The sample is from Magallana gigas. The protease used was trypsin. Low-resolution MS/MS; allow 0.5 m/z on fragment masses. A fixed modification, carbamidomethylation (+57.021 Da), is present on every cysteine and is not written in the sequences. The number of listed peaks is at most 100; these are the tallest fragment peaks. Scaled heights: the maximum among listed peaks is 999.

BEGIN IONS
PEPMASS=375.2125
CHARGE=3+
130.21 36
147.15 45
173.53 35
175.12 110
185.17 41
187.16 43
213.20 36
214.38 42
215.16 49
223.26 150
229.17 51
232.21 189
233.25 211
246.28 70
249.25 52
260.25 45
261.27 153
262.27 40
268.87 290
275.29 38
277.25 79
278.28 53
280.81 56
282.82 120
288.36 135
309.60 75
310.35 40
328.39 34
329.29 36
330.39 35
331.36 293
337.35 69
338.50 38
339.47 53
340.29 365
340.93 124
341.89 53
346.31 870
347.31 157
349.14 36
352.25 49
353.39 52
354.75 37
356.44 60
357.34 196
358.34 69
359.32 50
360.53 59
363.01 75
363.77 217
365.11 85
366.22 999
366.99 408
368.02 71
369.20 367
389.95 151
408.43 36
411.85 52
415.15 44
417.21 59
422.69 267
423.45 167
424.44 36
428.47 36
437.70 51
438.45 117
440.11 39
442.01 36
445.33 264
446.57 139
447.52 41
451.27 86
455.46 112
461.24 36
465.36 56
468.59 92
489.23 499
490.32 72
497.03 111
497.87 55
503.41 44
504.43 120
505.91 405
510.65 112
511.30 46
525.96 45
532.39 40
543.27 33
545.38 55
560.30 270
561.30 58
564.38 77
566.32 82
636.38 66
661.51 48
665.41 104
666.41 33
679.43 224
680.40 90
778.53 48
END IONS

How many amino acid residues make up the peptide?
The peptide has 10 residues.

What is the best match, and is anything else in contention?
  LTHVLDVNGR, 99%

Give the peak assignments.
175.12 = y1; 187.16 = a2; 223.26 = y4 2+; 232.21 = y2; 282.82 = b5 2+; 331.36 = b6-H2O 2+; 340.29 = b6 2+; 346.31 = y3; 352.25 = b3; 369.20 = prec-H2O 3+; 389.95 = b7 2+; 445.33 = y4; 451.27 = b4; 455.46 = y8 2+; 505.91 = y9 2+; 560.30 = y5; 561.30 = y5 M+1; 564.38 = b5; 679.43 = b6; 680.40 = b6 M+1; 778.53 = b7

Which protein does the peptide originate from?
Phosphoinositide phospholipase C (CGI_10010711, K1PR23), residues 100 to 109.

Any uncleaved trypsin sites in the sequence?
Zero missed sites.